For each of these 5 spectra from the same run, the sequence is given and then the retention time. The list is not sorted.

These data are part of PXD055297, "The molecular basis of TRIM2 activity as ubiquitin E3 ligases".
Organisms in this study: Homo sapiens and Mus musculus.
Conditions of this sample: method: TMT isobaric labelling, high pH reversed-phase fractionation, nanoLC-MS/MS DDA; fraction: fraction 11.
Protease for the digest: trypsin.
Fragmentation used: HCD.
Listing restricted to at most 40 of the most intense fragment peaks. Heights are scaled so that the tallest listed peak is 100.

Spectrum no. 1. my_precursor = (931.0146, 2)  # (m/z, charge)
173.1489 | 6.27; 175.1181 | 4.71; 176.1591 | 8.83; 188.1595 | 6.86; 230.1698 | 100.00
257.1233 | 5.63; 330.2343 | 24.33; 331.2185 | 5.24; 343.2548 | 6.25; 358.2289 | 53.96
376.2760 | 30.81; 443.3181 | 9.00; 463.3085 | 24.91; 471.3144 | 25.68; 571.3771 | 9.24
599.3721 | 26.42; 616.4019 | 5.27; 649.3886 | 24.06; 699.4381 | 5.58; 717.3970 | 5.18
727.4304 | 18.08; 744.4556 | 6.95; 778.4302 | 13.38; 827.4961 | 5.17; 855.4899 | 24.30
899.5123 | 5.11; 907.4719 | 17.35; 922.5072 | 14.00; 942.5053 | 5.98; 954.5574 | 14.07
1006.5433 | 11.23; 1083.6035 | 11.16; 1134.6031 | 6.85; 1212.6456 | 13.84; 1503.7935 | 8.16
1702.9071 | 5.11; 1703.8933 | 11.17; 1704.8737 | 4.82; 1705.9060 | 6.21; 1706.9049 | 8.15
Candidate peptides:
1) [+229.1629]-QLQQQVEEWSK[+229.1629] [99%]
Peak assignments:
376.2760	y1 +K[+229.1629]
463.3085	y2 +S
649.3886	y3 +W
778.4302	y4 +E
907.4719	y5 +E
1006.5433	y6 +V
1134.6031	y7 +Q
1503.7935	y10 +LQQ
358.2289	b1 +[+229.1629]-Q
471.3144	b2 +L
599.3721	b3 +Q
727.4304	b4 +Q
855.4899	b5 +Q
954.5574	b6 +V
1083.6035	b7 +E
1212.6456	b8 +E
330.2343	a1
443.3181	a2
571.3771	a3
699.4381	a4
827.4961	a5
922.5072	precursor-NH3++
257.1233	int. QQ
230.1698	whole tag
RT: 60.6 min

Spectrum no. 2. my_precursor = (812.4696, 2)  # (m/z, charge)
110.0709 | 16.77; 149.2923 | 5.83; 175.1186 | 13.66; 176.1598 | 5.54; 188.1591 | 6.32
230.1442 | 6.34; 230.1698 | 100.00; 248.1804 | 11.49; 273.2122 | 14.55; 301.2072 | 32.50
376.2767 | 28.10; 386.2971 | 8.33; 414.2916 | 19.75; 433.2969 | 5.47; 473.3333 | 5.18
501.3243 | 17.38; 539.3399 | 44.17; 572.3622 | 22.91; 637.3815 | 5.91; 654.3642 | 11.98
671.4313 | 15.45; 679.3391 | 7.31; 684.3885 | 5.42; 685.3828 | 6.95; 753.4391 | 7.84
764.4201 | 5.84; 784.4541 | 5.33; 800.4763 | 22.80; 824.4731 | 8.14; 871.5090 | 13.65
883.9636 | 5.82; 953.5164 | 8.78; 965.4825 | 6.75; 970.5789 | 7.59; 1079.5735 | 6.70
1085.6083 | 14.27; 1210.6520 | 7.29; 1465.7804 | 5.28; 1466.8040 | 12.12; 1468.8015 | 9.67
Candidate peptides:
1) [+229.1629]-AISAVEAVDYK[+229.1629] [99%]
Peak assignments:
376.2767	y1 +K[+229.1629]
539.3399	y2 +Y
654.3642	y3 +D
753.4391	y4 +V
824.4731	y5 +A
953.5164	y6 +E
1210.6520	y9 +SAV
301.2072	b1 +[+229.1629]-A
414.2916	b2 +I
501.3243	b3 +S
572.3622	b4 +A
671.4313	b5 +V
800.4763	b6 +E
871.5090	b7 +A
970.5789	b8 +V
1085.6083	b9 +D
273.2122	a1
386.2971	a2
473.3333	a3
230.1698	whole tag
RT: 62.2 min

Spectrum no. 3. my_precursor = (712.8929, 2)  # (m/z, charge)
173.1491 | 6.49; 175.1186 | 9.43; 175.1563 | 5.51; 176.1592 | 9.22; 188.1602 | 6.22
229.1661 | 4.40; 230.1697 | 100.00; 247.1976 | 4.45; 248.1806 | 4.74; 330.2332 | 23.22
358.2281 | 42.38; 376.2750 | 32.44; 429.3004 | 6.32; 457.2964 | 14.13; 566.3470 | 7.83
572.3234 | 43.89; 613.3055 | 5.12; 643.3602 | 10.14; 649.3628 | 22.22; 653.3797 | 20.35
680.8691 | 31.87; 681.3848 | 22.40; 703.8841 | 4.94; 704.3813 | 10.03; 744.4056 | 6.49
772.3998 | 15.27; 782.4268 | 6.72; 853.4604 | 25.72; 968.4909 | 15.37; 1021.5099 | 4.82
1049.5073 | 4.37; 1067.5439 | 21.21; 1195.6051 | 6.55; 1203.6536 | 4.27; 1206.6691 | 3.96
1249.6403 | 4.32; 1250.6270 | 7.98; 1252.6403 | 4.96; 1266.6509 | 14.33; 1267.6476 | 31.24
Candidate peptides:
1) [+229.1629]-QVDAESW[+3.9949]K[+229.1629] [90%]
Peak assignments:
376.2750	y1 +K[+229.1629]
566.3470	y2 +W[+3.9949]
653.3797	y3 +S
782.4268	y4 +E
853.4604	y5 +A
968.4909	y6 +D
358.2281	b1 +[+229.1629]-Q
457.2964	b2 +V
572.3234	b3 +D
643.3602	b4 +A
772.3998	b5 +E
1049.5073	b7 +SW[+3.9949]
330.2332	a1
429.3004	a2
744.4056	a5
1021.5099	a7
703.8841	precursor-H2O++
704.3813	precursor-NH3++
230.1697	whole tag
RT: 34.6 min

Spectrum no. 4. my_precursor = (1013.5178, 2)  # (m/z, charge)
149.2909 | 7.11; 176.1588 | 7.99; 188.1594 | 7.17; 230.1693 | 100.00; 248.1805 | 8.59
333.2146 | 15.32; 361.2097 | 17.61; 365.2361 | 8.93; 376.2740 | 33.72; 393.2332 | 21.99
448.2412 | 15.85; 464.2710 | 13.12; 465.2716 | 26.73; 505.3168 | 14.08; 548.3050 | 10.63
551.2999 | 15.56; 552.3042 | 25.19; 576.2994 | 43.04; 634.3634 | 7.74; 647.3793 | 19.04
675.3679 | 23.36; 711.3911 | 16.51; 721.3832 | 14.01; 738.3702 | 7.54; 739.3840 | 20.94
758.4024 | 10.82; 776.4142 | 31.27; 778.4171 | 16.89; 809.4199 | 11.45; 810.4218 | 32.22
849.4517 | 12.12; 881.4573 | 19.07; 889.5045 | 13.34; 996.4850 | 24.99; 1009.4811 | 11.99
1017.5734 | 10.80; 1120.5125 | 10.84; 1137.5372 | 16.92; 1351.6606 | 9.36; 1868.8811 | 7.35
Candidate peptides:
1) [+229.1629]-MSQVTIQC[+57.0215]AGSEEK[+229.1629] [99%]
Peak assignments:
376.2740	y1 +K[+229.1629]
505.3168	y2 +E
634.3634	y3 +E
721.3832	y4 +S
778.4171	y5 +G
849.4517	y6 +A
1009.4811	y7 +C[+57.0215]
1137.5372	y8 +Q
1351.6606	y10 +TI
361.2097	b1 +[+229.1629]-M
448.2412	b2 +S
576.2994	b3 +Q
675.3679	b4 +V
776.4142	b5 +T
889.5045	b6 +I
1120.5125	y8-NH3
758.4024	b5-H2O
333.2146	a1
548.3050	a3
230.1693	whole tag
RT: 47.3 min

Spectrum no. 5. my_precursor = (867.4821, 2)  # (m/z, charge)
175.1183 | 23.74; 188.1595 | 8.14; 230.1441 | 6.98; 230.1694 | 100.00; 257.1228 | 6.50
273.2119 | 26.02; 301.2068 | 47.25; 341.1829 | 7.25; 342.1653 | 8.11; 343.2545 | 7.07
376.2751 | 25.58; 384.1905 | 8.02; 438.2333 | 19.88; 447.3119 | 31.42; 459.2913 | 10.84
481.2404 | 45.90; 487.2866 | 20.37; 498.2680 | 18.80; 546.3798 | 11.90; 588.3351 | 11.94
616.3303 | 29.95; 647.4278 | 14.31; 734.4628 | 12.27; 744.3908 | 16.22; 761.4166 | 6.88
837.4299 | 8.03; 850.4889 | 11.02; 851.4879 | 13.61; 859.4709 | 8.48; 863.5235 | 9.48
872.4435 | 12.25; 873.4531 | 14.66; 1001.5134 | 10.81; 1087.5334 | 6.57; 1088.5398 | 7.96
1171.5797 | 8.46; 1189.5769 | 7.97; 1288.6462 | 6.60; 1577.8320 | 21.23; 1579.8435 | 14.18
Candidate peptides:
1) [+229.1629]-AWEQQQSTVAK[+229.1629] [99%]
Peak assignments:
376.2751	y1 +K[+229.1629]
447.3119	y2 +A
546.3798	y3 +V
647.4278	y4 +T
734.4628	y5 +S
301.2068	b1 +[+229.1629]-A
487.2866	b2 +W
616.3303	b3 +E
744.3908	b4 +Q
872.4435	b5 +Q
1087.5334	b7 +QS
273.2119	a1
459.2913	a2
588.3351	a3
257.1228	int. QQ
230.1694	whole tag
1088.5398	b7 isotope
RT: 39.5 min